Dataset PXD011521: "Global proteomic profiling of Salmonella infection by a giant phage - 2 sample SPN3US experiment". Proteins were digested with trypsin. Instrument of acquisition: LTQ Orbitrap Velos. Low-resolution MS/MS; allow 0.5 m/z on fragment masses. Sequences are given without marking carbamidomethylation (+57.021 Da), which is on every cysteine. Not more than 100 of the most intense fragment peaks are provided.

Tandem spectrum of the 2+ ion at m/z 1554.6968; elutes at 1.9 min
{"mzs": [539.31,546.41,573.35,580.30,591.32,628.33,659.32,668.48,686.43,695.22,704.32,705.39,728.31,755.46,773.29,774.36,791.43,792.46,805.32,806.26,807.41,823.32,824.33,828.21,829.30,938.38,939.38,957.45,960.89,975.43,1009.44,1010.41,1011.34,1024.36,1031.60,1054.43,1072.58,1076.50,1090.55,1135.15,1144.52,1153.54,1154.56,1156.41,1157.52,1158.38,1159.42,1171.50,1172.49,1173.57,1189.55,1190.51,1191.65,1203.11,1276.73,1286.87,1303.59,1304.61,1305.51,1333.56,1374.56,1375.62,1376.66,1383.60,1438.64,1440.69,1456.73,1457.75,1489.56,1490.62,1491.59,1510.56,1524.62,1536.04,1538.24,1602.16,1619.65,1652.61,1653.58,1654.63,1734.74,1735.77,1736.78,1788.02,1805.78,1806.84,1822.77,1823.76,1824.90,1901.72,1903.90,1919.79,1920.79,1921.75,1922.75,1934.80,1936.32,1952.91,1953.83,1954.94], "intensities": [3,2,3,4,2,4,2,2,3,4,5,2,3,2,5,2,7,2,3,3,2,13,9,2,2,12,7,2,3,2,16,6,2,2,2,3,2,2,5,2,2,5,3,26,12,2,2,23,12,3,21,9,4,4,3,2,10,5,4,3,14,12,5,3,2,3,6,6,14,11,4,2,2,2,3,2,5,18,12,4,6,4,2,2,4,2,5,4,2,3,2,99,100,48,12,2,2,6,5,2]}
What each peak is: y4 = 580.30, y5 = 695.22, y6 = 823.32, y7 = 938.38, y8 = 1009.44, y9 = 1156.41, y10 = 1303.59, y11 = 1374.56, y12 = 1489.56, y13 = 1652.61, y15 = 1822.77, y16 = 1919.79, y21++ = 1203.11, y24++ = 1383.60, b7 = 704.32, b8 = 791.43, b10 = 975.43, b11 = 1090.55, b12 = 1189.55, b15 = 1456.73, b16 = 1619.65, b17 = 1734.74, b19 = 1952.91, y6-H2O = 805.32, y6-NH3 = 806.26, y16-H2O = 1901.72, b6-H2O = 539.31, b7-H2O = 686.43, b8-H2O = 773.29, b10-H2O = 957.45, b12-H2O = 1171.50, b15-H2O = 1438.64, b7 isotope = 705.39, b8-H2O isotope = 774.36, b8 isotope = 792.46, y6-NH3 isotope = 807.41, y6 isotope = 824.33, y7 isotope = 939.38, y8 isotope = 1010.41, y9 isotope = 1157.52, b12-H2O isotope = 1172.49, b12 isotope = 1190.51, y10 isotope = 1304.61, y11 isotope = 1375.62, b15 isotope = 1457.75, y12 isotope = 1490.62, y13 isotope = 1653.58, b17 isotope = 1735.77, y15 isotope = 1823.76, y16 isotope = 1920.79, b19 isotope = 1953.83
Putative peptide: GGDITLFSPSDVPGLYDAFFADQDEFER
Confidence: very strong, 99%
PTMs: none
Molecular formula: C141H198N32O48
Calculated monoisotopic mass: 3107.4036 Da
Intensity explained: 76%
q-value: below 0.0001
Precursor neutral mass: 3107.379 Da
Stretches of unproven order: G1-I4, T5-F7, P9-S10, G14-L15, E25-R28